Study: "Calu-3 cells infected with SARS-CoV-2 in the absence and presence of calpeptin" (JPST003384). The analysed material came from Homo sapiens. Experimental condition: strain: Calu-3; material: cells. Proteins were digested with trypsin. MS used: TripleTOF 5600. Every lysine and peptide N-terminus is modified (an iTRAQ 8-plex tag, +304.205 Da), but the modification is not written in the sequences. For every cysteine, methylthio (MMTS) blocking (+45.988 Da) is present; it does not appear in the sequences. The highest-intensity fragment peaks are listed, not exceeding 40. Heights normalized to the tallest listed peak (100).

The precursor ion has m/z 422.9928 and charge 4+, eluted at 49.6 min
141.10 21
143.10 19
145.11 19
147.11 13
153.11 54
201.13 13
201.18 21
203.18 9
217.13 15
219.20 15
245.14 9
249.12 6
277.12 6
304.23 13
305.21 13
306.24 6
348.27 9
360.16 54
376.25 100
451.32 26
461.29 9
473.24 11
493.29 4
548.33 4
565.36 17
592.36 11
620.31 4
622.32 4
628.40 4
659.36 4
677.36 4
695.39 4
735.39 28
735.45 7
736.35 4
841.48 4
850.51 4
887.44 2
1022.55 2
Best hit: APFDLFENK
ID confidence: firm
Mods: only the fixed ones; Cleavages seen: 5 of 8; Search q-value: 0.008; Neutral mass: 1687.942 Da; Residues the ladder does not order: P2-D4, F6-E7
Fragment matches: {"305.21": "whole tag", "376.25": "b1", "451.32": "y1", "473.24": "int. PFDL", "548.33": "y2-17", "565.36": "y2", "735.39": "b4", "841.48": "y4"}